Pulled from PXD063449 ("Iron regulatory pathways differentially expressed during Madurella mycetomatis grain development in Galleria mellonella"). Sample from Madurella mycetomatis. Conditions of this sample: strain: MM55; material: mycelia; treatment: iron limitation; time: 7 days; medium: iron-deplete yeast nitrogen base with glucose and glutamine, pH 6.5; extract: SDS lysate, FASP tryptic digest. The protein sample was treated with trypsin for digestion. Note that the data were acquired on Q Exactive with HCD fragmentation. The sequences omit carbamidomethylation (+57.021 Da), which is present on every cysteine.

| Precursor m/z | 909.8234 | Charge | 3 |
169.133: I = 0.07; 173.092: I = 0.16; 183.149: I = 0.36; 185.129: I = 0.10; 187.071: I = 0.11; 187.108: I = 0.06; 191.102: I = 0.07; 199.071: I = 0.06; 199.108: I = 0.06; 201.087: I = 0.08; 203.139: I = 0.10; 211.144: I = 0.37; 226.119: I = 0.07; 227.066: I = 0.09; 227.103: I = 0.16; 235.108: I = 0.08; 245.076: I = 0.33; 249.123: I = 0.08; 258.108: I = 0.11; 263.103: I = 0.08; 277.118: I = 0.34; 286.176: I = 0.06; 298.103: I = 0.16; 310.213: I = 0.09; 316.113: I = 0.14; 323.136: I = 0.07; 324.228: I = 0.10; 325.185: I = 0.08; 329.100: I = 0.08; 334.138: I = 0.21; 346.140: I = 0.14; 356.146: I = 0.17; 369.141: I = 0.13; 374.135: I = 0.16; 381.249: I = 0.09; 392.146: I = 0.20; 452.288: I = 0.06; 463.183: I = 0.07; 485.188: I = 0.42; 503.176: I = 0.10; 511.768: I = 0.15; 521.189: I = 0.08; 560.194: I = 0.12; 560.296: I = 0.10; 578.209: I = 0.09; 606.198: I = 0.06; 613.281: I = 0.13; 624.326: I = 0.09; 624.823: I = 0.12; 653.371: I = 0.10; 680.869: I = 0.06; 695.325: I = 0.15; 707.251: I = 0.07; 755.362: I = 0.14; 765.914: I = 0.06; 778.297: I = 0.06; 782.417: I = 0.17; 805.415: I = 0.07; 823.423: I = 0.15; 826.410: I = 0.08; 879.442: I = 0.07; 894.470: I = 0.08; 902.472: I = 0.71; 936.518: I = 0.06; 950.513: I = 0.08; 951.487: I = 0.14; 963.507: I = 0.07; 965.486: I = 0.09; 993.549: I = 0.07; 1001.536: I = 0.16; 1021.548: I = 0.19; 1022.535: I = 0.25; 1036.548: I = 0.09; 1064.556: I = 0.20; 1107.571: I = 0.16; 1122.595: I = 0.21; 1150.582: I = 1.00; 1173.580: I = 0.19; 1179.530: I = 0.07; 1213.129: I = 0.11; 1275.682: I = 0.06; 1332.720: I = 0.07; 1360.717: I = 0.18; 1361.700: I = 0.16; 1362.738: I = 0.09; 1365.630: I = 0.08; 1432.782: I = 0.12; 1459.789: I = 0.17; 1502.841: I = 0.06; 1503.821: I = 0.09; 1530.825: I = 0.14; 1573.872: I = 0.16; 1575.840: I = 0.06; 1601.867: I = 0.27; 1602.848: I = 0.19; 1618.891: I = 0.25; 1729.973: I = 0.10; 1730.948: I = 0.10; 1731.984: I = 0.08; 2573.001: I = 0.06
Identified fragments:
y2	191.102
b3	226.119
b4	325.185
b7	653.371
b8	782.417
b10	950.513
b11	1021.548
b12	1150.582
b13 2+	624.326
b14	1360.717
b14 2+	680.869
b15	1459.789
b16	1530.825
b16 2+	765.914
b17	1601.867
b18	1729.973
b22 2+	1107.571
y2-H2O	173.092
y3-H2O	286.176
a11	993.549
a12	1122.595
a14	1332.720
a16	1502.841
a17	1573.872
int. PIV	310.213
int. PLI	324.228
int. PEE	356.146
int. PIVA	381.249
int. PIVAA	452.288
int. PEEE	485.188
int. PEEEPL	695.325
b13 2+ M+1	624.823
Likeliest peptide: GAPVATREPAAEPIVAAKPEEEPLIAT
Match confidence: 99%
Runners-up: n/a
Modified residues: none | Theoretical neutral mass: 2726.4491 Da | Explained intensity: 36% | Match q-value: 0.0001 | Source protein: Reticulon-like protein (MMYC01_201535, A0A175WEB2) | Location: 315-341 | Observed mass: 2726.448 Da | Order taken from the database: G1-P3, A5-R7, P9-A10, P19-E22, P23-I25, A26-T27